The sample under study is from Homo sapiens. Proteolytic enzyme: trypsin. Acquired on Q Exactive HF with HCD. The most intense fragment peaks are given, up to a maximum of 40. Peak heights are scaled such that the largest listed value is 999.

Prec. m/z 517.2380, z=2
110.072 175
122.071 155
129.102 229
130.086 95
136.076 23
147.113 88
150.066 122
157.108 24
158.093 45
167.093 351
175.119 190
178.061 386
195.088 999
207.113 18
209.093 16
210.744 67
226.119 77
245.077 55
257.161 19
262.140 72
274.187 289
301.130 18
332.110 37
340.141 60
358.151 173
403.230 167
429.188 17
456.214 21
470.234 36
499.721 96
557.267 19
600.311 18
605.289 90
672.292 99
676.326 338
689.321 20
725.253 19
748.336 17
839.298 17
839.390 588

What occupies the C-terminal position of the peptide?
R = arginine.

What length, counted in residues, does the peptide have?
Residue count: 9.

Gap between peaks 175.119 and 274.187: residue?
The residue mass of valine (V) is 99.068, which matches the gap of 99.068.

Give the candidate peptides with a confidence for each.
GHYASDEVR (0.99)

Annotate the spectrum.
b2 195.09; y7 839.39; a2 167.09; y6 676.33; y2 274.19; y1 175.12; Imm-H 110.07; b3 358.15; y3 403.23; y5 605.29; b3-H2O 340.14; DE internal 245.08; y1-NH3 158.09; SDE internal 332.11; y1-H2O 157.11; Imm-Y 136.08; y2-NH3 257.16; HY internal 301.13; b4 429.19

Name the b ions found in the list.
b2, b3 and b4.

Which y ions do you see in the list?
y1, y2, y3, y5, y6 and y7.

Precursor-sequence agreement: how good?
m/z (calc) = 517.2385; error = -1.0 ppm.